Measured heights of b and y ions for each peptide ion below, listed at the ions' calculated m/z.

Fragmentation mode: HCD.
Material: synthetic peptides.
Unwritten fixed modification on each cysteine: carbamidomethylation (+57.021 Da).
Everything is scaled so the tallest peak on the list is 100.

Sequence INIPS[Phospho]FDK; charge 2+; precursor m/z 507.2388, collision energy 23
147.1128   6% = y1
228.1343   100% = b2
341.2183   34% = b3
393.6753   3% = y6^2+
576.2065   3% = y4
673.2593   55% = y5
786.3433   36% = y6
900.3863   24% = y7

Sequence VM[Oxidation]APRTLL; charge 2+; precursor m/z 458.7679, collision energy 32
132.1019   5% = y1
245.1860   1% = y2
247.1111   18% = b2
300.1974   2% = y5^2+
318.1482   4% = b3
336.6785   2% = b6^2+
409.2336   2% = y7^2+
502.3347   3% = y4
599.3875   48% = y5
670.4246   100% = y6
672.3497   3% = b6
785.4338   3% = b7
817.4600   22% = y7

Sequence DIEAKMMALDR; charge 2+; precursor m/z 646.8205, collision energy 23
175.1190   40% = y1
229.1183   41% = b2
290.1459   7% = y2
358.1609   55% = b3
403.2299   12% = y3
429.1980   46% = b4
432.7251   9% = y7^2+
468.2437   63% = y8^2+
474.2671   23% = y4
532.7650   92% = y9^2+
557.2930   14% = b5
589.3070   83% = y10^2+
605.3076   44% = y5
688.3334   21% = b6
736.3480   100% = y6
819.3739   9% = b7
864.4430   40% = y7
890.4110   8% = b8
935.4801   48% = y8
1003.4951   6% = b9
1064.5227   25% = y9
1118.5221   19% = b10